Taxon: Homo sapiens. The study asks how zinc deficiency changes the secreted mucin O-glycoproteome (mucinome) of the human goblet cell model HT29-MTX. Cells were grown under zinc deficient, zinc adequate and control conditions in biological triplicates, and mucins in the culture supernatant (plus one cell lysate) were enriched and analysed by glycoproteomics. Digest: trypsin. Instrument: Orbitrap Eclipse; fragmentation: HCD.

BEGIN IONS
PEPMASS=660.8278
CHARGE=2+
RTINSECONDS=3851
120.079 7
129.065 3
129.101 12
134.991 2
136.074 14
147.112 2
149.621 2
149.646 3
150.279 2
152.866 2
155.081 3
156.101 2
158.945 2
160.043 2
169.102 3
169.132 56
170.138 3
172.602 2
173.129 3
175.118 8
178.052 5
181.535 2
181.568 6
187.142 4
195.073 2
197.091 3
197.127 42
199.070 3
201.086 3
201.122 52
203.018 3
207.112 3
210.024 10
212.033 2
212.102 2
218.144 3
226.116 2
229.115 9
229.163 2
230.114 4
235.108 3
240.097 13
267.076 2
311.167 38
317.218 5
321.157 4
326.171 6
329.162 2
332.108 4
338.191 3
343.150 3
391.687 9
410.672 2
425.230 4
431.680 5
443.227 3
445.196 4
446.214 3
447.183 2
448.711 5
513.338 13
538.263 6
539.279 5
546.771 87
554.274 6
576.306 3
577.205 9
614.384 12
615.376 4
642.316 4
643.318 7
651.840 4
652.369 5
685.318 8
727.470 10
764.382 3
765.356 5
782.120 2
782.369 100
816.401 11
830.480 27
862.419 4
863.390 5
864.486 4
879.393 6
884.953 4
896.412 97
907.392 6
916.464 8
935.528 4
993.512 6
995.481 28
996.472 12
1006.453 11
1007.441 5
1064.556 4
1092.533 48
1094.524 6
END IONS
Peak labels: {"y1": 175.12, "y4": 554.27, "y5": 685.32, "y6": 782.37, "y6^2": 391.69, "y7": 896.41, "y7^2": 448.71, "y8": 995.48, "y9": 1092.53, "y9^2": 546.77, "b2": 229.12, "b3": 326.17, "b5": 539.28, "y2-NH3": 321.16, "y7-NH3": 879.39, "y9-NH3^2": 538.26, "a2": 201.12, "int PV-CO": 169.13, "int PV": 197.13, "int NP": 212.10, "int PMC": 332.11, "int PMCI": 445.20, "imm. Y": 136.07}
Rank 1: DIPVNPMCIYR
Match confidence: very high
Mods: none
Chemical formula: C58H93N15O16S2
Monoisotopic mass: 1319.6366 Da
Precursor mass error: +3.4 ppm
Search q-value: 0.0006
Protein's organism: Bos taurus
Observed mass: 1319.641 Da